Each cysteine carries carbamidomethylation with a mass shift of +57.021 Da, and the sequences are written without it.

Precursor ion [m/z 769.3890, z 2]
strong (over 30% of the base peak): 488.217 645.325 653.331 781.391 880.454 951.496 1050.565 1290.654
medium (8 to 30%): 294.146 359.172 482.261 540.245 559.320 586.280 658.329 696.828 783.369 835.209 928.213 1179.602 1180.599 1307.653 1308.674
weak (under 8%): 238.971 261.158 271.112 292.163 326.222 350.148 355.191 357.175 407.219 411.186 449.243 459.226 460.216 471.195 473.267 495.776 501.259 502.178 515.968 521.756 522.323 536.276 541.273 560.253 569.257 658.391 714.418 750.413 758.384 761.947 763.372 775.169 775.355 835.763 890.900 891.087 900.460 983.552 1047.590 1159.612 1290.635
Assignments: LF internal at 261.158, VQE internal at 357.175, b3 at 359.172, b4-NH3 at 471.195, b4 at 488.217, y4 at 540.245, y11-H2O++ at 645.325, y5 at 653.331, b6 at 658.329, y6-H2O at 763.372, y6 at 781.391, y7 at 880.454, y8 at 951.496, y9 at 1050.565, y10 at 1179.602, y10 M+1 at 1180.599, y11-NH3 at 1290.635, y11 at 1307.653
Rank 1: MVQEVAVQLFMDK
Probability correct: 0.99
Formula: C68H112N16O20S2
Calculated monoisotopic mass: 1536.7680 Da
Intensity explained: 56%
Bond coverage: 8 of 12
Measured neutral mass: 1536.763 Da

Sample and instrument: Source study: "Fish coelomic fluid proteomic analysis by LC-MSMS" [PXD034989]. The proteins underwent trypsin digestion. Instrument for these spectra: timsTOF Pro.